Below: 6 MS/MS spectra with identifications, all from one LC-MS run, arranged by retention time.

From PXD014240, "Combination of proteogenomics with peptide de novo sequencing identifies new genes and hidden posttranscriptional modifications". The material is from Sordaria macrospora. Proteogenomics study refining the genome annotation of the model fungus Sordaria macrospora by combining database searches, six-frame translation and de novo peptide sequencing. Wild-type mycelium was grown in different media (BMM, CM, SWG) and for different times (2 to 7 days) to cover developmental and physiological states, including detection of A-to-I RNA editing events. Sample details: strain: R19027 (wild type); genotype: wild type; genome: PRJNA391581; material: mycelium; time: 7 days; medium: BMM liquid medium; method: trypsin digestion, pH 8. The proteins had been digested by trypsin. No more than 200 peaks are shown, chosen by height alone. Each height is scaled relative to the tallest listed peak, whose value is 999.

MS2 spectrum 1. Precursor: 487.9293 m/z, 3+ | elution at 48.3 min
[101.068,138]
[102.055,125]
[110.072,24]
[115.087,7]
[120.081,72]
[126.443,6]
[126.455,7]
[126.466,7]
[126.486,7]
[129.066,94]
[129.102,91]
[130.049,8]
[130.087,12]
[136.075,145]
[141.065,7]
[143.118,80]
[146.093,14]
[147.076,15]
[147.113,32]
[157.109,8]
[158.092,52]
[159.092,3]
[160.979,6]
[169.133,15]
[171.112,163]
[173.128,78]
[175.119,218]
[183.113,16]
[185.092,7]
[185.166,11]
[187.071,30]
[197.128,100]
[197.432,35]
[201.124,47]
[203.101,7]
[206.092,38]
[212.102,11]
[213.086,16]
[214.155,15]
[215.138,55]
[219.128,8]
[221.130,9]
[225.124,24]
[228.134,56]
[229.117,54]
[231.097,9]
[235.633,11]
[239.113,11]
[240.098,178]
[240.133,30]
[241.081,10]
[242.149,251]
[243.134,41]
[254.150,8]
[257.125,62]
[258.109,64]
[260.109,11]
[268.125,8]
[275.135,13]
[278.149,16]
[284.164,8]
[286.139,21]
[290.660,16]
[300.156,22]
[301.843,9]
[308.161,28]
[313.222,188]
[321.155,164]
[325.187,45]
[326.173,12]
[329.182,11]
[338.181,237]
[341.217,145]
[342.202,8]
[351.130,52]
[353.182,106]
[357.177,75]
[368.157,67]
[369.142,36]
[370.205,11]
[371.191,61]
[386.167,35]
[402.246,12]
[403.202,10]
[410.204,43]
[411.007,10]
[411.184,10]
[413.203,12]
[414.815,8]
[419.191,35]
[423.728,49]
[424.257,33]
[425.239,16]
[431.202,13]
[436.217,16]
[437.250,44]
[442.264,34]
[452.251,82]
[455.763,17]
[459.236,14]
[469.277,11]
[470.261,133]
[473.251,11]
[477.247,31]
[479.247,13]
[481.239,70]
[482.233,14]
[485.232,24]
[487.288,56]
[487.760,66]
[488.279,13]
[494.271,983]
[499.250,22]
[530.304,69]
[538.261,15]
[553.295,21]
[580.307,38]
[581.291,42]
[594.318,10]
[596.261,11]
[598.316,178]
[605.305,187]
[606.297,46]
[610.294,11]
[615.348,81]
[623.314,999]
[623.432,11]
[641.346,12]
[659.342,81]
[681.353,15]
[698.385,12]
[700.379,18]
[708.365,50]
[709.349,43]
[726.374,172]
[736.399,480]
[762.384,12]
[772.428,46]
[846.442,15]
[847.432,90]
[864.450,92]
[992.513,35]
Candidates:
1. LGAVEQQLEGVYR (99%)
Organism: Sordaria macrospora
Assignments: imm E 102.055; internal-GA 129.066; imm Y 136.075; a2 143.118; y1-H2O 157.109; y1-NH3 158.092; b2 171.112; y1 175.119; internal-EG 187.071; a3 214.155; internal-LE-CO 215.138; y3(2+) 219.128; internal-LE-H2O 225.124; internal-GAV 228.134; internal-VE 229.117; internal-EQ-H2O 240.098; b3 242.149; internal-LE 243.134; internal-QQ 257.125; internal-EQ 258.109; internal-EGV 286.139; internal-AVE 300.156; a4 313.222; y2-NH3 321.155; y2 338.181; b4 341.217; internal-QLE-H2O 353.182; internal-VEQ 357.177; internal-EQQ-H2O 368.157; internal-QQL 370.205; internal-QLE 371.191; internal-EQQ 386.167; y7-H2O(2+) 423.728; y3 437.250; a5 442.264; b5-H2O 452.251; b5 470.261; y4-NH3 477.247; internal-VEQQ 485.232; y4 494.271; internal-EQQL 499.250; b6-H2O 580.307; b6-NH3 581.291; b6 598.316; y5-H2O 605.305; y5 623.314; a7 698.385; b7-H2O 708.365; b7-NH3 709.349; b7 726.374; y6 736.399; y7-H2O 846.442; y7-NH3 847.432; y7 864.450; y8 992.513
Probably mixed in: SLTEMQIEQNLR, charge 3, m/z 487.92; its peaks: b2 201.124; y3 402.246; y4 530.304; y5 659.342; y6 772.428

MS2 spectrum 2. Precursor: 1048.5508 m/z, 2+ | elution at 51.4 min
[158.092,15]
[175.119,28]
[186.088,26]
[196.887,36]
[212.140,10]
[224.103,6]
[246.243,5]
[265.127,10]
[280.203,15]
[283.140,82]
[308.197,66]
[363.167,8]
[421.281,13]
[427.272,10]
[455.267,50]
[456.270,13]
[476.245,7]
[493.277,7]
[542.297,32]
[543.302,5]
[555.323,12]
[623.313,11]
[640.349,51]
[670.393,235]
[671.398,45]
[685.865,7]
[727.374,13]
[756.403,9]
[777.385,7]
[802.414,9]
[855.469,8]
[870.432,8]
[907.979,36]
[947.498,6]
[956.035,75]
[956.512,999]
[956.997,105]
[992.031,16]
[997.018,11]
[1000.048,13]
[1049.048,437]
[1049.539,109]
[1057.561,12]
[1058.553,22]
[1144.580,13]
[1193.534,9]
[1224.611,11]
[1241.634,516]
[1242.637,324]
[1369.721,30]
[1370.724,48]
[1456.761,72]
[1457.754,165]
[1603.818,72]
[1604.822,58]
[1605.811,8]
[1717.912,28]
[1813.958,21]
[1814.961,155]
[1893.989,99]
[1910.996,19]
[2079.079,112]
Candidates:
1. NAPPLFSKPSGPFNSPSPVR (99%)
Organism: Sordaria macrospora
Assignments: a2 158.092; y1 175.119; b2 186.088; b3-H2O 265.127; b3 283.140; internal-PPL 308.197; b4-NH3 363.167; internal-PPLF 455.267; internal-PPLF M+1 456.270; b5-NH3 476.245; b5 493.277; internal-PPLFS 542.297; internal-PPLFS M+1 543.302; y5 555.323; b6-NH3 623.313; b6 640.349; internal-PPLFSK 670.393; internal-PPLFSK M+1 671.398; b7 727.374; y7 756.403; y15(2+) 802.414; b8 855.469; y18-NH3(2+) 947.498; y10 1057.561; y11 1144.580; y12-NH3 1224.611; y12 1241.634; y12 M+1 1242.637; y13 1369.721; y13 M+1 1370.724; y14 1456.761; y15 1603.818; y15 M+1 1604.822; y17 1813.958; y18-NH3 1893.989; y18 1910.996

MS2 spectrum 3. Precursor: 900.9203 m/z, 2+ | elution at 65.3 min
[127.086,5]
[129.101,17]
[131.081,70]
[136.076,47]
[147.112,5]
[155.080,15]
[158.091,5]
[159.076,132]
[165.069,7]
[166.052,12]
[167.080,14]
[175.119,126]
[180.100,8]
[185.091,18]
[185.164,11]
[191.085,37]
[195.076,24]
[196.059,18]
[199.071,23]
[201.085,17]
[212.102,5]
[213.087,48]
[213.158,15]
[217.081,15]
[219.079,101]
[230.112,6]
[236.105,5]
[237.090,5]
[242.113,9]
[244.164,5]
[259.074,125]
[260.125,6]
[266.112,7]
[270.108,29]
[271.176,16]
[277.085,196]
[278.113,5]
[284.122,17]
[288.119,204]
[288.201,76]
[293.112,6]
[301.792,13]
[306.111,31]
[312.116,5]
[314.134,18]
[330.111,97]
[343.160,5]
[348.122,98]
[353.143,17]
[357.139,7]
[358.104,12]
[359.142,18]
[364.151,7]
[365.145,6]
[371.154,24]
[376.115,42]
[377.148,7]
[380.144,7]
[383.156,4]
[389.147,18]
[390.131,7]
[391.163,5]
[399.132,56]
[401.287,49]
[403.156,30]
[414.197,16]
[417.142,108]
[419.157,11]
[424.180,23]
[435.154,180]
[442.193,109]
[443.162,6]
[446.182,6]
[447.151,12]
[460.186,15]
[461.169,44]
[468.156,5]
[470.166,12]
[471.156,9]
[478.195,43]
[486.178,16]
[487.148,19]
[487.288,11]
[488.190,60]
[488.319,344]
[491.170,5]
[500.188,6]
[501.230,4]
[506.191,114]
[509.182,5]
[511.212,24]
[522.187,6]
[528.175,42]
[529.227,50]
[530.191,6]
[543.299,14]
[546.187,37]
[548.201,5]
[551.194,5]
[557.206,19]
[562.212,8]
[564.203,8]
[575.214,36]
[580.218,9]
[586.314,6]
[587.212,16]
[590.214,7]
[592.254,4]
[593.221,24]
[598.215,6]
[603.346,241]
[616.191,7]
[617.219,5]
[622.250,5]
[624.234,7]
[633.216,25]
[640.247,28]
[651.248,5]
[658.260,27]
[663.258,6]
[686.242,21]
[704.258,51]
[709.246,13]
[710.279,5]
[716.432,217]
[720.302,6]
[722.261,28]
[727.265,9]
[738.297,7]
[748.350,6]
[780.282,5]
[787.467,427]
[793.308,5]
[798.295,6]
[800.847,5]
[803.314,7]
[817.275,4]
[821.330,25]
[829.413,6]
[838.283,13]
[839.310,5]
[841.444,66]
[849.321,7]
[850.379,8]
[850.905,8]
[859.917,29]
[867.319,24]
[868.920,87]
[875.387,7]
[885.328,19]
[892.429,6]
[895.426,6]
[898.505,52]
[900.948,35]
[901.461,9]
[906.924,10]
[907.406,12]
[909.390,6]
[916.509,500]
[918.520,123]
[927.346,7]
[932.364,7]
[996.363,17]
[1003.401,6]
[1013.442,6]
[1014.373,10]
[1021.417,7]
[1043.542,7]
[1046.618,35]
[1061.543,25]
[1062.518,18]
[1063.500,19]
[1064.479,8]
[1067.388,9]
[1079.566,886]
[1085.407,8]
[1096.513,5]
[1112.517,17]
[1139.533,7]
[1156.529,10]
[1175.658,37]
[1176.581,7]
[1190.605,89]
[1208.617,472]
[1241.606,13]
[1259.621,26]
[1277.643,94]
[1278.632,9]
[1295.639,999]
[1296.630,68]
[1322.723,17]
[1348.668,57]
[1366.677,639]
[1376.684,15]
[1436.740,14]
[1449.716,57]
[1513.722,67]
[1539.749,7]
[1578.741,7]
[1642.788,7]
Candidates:
1. SAEM[Oxidation]ASEYEALDSIIR (99%)
Organism: Sordaria macrospora
Assignments: a2 131.081; imm Y 136.076; y1-NH3 158.091; b2 159.076; y1 175.119; internal-M[Oxidation]A-CO 191.085; internal-SE-H2O 199.071; internal-AE 201.085; internal-SE 217.081; internal-M[Oxidation]A 219.079; internal-EM[Oxidation]-H2O 259.074; a3 260.125; b3-H2O 270.108; y2-NH3 271.176; internal-EM[Oxidation] 277.085; b3 288.119; y2 288.201; internal-EY 293.112; internal-M[Oxidation]AS 306.111; internal-AEM[Oxidation]-H2O 330.111; internal-AEM[Oxidation] 348.122; internal-YEA 364.151; b4-CH4SO 371.154; internal-SEY 380.144; y3 401.287; b4-H2O 417.142; internal-AEM[Oxidation]A 419.157; b4 435.154; b5-CH4SO 442.193; a5 478.195; y4 488.319; b5 506.191; b6-CH4SO 529.227; b6-H2O 575.214; y5-NH3 586.314; b6 593.221; y5 603.346; b7-H2O 704.258; y6 716.432; b7 722.261; y13-H2O(2+) 748.350; y7 787.467; b8-CH4SO 821.330; b8-H2O 867.319; precursor-CH4SO(2+) 868.920; b8 885.328; y8-H2O 898.505; y8 916.509; b9-H2O 996.363; b9 1014.373; b10-H2O 1067.388; y9 1079.566; b10 1085.407; y10-H2O 1190.605; y10 1208.617; y11-H2O 1277.643; y11 1295.639; y12-H2O 1348.668; y12 1366.677; y13-CH4SO 1449.716; y13 1513.722

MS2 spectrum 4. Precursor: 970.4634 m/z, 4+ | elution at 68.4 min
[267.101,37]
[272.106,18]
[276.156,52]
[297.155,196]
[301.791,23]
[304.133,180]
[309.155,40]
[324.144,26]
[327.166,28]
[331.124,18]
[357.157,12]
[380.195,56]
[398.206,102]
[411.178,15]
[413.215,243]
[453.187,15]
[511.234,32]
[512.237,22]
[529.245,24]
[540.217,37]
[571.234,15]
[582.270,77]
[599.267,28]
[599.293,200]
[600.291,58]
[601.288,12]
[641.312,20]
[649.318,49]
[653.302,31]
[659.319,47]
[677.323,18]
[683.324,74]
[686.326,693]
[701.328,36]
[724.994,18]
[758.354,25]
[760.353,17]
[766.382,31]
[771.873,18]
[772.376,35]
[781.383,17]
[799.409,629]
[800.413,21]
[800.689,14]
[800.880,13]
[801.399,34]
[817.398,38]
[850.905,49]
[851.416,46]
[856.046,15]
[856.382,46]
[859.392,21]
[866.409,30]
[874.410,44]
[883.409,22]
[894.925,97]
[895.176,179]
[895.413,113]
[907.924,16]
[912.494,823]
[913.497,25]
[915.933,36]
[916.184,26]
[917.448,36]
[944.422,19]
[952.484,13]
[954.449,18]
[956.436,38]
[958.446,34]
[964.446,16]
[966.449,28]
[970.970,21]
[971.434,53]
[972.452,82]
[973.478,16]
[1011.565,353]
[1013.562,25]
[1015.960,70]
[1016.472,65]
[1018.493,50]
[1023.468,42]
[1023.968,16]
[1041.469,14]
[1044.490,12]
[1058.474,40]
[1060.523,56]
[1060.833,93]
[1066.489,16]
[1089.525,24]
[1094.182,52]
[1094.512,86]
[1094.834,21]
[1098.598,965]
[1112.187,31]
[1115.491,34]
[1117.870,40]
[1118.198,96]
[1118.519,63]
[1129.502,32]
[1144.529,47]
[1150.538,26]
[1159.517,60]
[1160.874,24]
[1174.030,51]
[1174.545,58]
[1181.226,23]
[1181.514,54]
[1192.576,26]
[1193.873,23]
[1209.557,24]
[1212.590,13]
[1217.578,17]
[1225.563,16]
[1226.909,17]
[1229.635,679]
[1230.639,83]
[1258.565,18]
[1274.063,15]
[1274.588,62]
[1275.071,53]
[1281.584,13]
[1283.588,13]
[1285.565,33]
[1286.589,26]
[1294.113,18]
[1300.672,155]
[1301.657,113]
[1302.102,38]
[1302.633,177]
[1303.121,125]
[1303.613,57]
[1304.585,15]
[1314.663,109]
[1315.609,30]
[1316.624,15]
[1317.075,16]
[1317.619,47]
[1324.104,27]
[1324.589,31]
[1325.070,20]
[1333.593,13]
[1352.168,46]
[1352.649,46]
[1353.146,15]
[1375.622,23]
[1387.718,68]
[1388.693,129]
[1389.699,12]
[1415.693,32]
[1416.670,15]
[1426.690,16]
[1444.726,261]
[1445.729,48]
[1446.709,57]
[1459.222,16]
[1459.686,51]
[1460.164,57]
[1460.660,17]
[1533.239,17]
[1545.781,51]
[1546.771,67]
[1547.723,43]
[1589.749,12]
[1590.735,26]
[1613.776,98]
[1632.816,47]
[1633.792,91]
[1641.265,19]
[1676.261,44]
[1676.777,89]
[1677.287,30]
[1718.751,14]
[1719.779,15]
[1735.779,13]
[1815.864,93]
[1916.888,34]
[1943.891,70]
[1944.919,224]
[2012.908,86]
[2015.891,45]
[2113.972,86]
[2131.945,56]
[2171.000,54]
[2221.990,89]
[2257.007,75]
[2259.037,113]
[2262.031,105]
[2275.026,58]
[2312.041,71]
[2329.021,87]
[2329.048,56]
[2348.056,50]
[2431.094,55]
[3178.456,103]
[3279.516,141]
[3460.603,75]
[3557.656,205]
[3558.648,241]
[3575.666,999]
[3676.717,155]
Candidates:
1. AMTPQATGGFSQVGQRPMASNESTGSAMSVLLSWHEK (99%)
Organism: Sordaria macrospora
Assignments: y2 276.156; internal-PQA 297.155; b3 304.133; internal-TPQ-H2O 309.155; internal-WH 324.144; internal-TPQ 327.166; internal-SNE 331.124; internal-TPQA 398.206; internal-SWH 411.178; y3 413.215; internal-WHE 453.187; b5-H2O 511.234; b5-H2O M+1 512.237; b5 529.245; internal-SWHE 540.217; b6-H2O 582.270; y4 599.293; y4 M+1 600.291; b7-H2O 683.324; y5 686.326; b7 701.328; b8 758.354; y6 799.409; y6 M+1 800.413; b16-NH3(2+) 800.880; y7 912.494; y7 M+1 913.497; b10-H2O 944.422; y8 1011.565; y9 1098.598; b22-NH3(2+) 1115.491; b12-H2O 1159.517; y34(3+) 1192.576; y10-NH3 1212.590; y10 1229.635; y10 M+1 1230.639; b26-NH3(2+) 1281.584; y11 1300.672; y24(2+) 1302.102; b14-H2O 1315.609; b27-NH3(2+) 1317.075; y12 1387.718; y26(2+) 1415.693; y13 1444.726; y13 M+1 1445.729; y27(2+) 1459.222; y14 1545.781; y30(2+) 1589.749; y15 1632.816; b19 1916.888; y18-H2O 1944.919; y21 2262.031; y31 3279.516; y33-H2O 3460.603; y34-H2O 3557.656; y34-H2O M+1 3558.648; y34 3575.666; y35 3676.717

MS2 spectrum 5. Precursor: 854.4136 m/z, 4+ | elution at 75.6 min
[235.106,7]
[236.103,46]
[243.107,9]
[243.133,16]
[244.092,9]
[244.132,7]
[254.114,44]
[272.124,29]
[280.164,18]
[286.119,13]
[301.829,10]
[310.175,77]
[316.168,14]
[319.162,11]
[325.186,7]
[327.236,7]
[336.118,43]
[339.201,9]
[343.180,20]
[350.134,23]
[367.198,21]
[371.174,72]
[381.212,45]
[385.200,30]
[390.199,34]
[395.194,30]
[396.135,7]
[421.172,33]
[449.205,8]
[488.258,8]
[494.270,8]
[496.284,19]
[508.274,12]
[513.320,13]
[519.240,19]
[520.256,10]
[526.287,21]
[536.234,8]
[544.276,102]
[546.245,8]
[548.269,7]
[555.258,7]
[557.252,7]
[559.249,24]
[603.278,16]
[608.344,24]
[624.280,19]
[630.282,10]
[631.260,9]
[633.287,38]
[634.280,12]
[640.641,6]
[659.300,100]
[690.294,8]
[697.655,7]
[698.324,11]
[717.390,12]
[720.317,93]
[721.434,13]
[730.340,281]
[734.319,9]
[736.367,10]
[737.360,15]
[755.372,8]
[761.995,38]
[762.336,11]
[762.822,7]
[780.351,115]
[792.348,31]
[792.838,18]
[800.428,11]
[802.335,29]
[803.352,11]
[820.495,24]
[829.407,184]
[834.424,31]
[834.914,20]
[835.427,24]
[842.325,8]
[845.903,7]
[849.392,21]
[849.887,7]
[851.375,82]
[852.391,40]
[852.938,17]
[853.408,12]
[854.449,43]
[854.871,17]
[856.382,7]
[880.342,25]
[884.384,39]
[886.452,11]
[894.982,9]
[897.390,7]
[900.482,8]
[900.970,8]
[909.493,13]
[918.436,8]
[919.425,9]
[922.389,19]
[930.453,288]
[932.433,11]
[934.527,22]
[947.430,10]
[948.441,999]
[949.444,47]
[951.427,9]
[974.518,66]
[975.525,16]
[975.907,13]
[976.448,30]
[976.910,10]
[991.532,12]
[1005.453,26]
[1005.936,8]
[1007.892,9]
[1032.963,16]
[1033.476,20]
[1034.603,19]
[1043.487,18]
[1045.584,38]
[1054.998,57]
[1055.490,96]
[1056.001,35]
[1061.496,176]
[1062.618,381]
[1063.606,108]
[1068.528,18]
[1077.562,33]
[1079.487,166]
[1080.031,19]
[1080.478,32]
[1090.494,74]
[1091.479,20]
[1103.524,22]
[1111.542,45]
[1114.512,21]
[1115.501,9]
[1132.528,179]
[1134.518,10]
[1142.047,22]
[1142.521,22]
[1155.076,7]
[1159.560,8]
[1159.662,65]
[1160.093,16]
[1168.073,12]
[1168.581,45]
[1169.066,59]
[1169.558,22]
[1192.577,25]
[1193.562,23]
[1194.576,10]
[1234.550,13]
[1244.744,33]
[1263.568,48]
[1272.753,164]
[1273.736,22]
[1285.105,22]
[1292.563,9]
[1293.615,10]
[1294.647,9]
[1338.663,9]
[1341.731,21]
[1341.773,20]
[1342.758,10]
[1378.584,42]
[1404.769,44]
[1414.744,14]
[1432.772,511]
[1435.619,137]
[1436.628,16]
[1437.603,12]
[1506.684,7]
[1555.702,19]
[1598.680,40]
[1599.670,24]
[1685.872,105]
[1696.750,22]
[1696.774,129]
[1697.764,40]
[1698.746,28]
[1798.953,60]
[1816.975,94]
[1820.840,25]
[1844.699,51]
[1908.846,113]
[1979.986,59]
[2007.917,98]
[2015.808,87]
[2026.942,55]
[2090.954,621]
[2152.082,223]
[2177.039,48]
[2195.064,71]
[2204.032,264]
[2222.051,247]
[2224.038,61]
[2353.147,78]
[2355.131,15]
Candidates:
1. KVVSGHLVNGAPLC[Carbamidomethyl]PSSLYGDMAMTVADYAYK (90%)
Assignments: internal-YA 235.106; internal-NGA 243.107; y2 310.175; b3 327.236; internal-YGD 336.118; internal-GAPL 339.201; internal-ADY 350.134; internal-PLC[Carbamidomethyl] 371.174; y3 381.212; internal-ADYA 421.172; internal-LYGD 449.205; b10(2+) 496.284; y4 544.276; internal-PSSLY 548.269; internal-PLC[Carbamidomethyl]PS 555.258; b6 608.344; y5 659.300; b7 721.434; y6 730.340; b16-NH3(2+) 800.428; b8 820.495; y7 829.407; y15(2+) 856.382; b18-NH3(2+) 900.482; y8 930.453; y9-H2O 1043.487; b11-NH3 1045.584; y9 1061.496; y10-H2O 1114.512; y10-NH3 1115.501; y10 1132.528; b12 1159.662; b23-H2O(2+) 1168.581; b23-NH3(2+) 1169.066; b23-NH3(2+) M+1 1169.558; a13 1244.744; y11 1263.568; b13 1272.753; b25-NH3(2+) 1285.105; b25(2+) 1293.615; y12 1378.584; a14 1404.769; b14-H2O 1414.744; b14 1432.772; y13 1435.619; y13 M+1 1436.628; y14 1598.680; b17-H2O 1685.872; b18-H2O 1798.953; b18 1816.975; b21 2152.082
Probably mixed in: GDVLM[Oxidation]TNHPSYGGTHLPDVTLIMPAFNEAGDK, charge 4, m/z 854.16; its peaks: b3 272.124; y3 319.162; y4 390.199; y5 519.240; b6 633.287; y7 780.351; y9 948.441; b16 1696.774; b18 1908.846; b19 2007.917; b21 2222.051

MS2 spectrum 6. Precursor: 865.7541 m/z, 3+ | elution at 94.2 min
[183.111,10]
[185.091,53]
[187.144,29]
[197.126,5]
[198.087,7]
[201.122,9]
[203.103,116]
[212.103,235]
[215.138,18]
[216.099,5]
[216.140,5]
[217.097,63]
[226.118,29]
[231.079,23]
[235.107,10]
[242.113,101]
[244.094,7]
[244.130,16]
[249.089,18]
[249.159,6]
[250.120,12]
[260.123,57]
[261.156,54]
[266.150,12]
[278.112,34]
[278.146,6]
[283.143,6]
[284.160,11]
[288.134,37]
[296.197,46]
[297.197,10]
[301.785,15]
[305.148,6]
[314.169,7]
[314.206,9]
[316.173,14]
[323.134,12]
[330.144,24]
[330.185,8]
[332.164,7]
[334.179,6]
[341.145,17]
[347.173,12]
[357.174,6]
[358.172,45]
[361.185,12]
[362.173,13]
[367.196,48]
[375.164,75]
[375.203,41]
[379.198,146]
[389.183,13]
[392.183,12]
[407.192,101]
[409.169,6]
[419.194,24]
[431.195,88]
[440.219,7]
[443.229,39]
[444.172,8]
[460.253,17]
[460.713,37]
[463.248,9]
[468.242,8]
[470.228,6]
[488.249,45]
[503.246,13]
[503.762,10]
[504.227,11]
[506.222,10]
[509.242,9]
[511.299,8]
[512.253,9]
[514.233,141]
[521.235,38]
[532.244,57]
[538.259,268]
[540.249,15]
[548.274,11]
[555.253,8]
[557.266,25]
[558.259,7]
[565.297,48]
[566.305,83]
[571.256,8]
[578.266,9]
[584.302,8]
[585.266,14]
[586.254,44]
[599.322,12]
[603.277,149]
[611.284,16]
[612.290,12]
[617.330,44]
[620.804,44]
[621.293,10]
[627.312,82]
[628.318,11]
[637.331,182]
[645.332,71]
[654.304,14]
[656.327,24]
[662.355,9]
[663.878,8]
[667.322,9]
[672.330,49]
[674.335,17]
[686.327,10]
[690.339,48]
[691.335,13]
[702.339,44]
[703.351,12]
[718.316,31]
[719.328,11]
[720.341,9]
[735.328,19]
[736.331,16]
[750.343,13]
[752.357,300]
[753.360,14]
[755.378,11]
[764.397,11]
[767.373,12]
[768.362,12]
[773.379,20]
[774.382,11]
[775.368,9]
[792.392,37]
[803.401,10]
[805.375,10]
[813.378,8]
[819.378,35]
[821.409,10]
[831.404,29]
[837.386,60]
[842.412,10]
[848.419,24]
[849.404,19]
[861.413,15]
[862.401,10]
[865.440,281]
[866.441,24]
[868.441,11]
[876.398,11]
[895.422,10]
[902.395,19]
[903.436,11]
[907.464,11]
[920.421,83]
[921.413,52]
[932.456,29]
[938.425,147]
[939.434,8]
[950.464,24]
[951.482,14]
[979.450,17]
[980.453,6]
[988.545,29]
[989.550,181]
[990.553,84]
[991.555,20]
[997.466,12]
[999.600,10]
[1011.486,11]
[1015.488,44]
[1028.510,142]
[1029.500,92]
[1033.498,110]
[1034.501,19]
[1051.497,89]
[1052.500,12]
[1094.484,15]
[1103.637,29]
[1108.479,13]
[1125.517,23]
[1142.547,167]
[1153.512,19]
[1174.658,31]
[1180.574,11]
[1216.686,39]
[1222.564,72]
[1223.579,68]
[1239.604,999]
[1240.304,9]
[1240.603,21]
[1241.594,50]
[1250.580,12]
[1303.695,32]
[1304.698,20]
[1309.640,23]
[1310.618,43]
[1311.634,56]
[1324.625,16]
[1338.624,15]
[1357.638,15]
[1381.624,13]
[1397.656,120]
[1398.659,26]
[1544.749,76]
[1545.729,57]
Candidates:
1. TTGFPSVM[Oxidation]TIFSAPNYLDVYNNK (99%)
Organism: Sordaria macrospora
Assignments: b2-H2O 185.091; internal-TI-CO 187.144; internal-TI-H2O 197.126; b2 203.103; internal-PN 212.103; internal-TI 215.138; internal-TI M+1 216.140; internal-FS-H2O 217.097; internal-M[Oxidation]T-H2O 231.079; internal-FS 235.107; b3-H2O 242.113; y2-NH3 244.130; internal-M[Oxidation]T 249.089; internal-NY-CO 250.120; b3 260.123; y2 261.156; internal-PSV-H2O 266.150; internal-NY 278.112; internal-PSV 284.160; y3-NH3 358.172; internal-M[Oxidation]TI 362.173; internal-PNY 375.164; y3 375.203; a4 379.198; b4-H2O 389.183; internal-YLD 392.183; b4 407.192; internal-PSVM[Oxidation] 431.195; internal-PNYL 488.249; internal-NYLD 506.222; internal-M[Oxidation]TIF 509.242; y4-NH3 521.235; internal-PSVM[Oxidation]T 532.244; y4 538.259; internal-PNYLD 603.277; y5 637.331; internal-PSVM[Oxidation]TI 645.332; a7 662.355; b7-H2O 672.330; b7 690.339; y6-NH3 735.328; y6-NH3 M+1 736.331; y6 752.357; y6 M+1 753.360; b8-CH4SO 773.379; b8-CH4SO M+1 774.382; b8-H2O 819.378; b8 837.386; y7-NH3 848.419; b9-H2O 920.421; b9 938.425; b9 M+1 939.434; y8-NH3 1011.486; y8 1028.510; b10-H2O 1033.498; b10-H2O M+1 1034.501; b10 1051.497; b10 M+1 1052.500; y9-NH3 1125.517; y9 1142.547; b11-H2O 1180.574; y10-NH3 1222.564; y10 1239.604; y10 M+1 1240.603; y11 1310.618; b13-H2O 1338.624; y12 1397.656; y12 M+1 1398.659; y13 1544.749